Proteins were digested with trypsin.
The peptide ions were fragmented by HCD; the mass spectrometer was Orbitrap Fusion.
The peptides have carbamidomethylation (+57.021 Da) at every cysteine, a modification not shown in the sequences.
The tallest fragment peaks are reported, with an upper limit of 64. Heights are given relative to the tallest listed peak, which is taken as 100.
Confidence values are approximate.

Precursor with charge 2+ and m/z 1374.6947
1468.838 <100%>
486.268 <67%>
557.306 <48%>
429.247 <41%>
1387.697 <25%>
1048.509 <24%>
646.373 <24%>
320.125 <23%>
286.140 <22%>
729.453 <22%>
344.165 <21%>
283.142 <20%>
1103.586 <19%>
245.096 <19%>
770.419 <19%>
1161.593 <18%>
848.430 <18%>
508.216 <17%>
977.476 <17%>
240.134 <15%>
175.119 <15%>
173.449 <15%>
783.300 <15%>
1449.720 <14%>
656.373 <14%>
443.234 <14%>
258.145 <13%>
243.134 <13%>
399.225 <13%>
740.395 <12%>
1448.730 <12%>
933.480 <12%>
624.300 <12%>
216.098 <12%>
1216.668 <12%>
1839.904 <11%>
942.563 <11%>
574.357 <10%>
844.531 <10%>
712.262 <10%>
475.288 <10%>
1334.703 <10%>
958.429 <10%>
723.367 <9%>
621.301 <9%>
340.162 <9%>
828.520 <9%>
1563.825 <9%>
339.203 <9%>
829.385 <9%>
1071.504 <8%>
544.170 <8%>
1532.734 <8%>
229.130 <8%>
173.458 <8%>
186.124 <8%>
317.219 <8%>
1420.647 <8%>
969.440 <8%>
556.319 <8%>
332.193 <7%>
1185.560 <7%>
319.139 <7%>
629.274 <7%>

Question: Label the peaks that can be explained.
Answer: y3 +GQK at 332.193 | y4 +P at 429.247 | y5 +G at 486.268 | y6 +A at 557.306 | y7 +V at 656.373 | y8 +N at 770.419 | y9 +Y at 933.480 | y11 +GL at 1103.586 | y12 +L at 1216.668 | b8 at 829.385 | b9 +E at 958.429 | b10 +L at 1071.504 | b11 +N at 1185.560 | b14 +SFI at 1532.734 | y2-17 at 258.145 | b3-18 at 320.125 | int. PGQ at 283.142 | int. GPGQ at 340.162 | int. PSGHE at 508.216 | int. PSGHEL at 621.301

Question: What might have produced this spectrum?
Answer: YSSLPSGHELNSFILGLYNVAGPGQK
Match confidence: fairly confident, 90%

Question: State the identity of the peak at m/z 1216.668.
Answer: m/z 1216.668, ion y12, the last 12 residues (LGLYNVAGPGQK), charge 1+.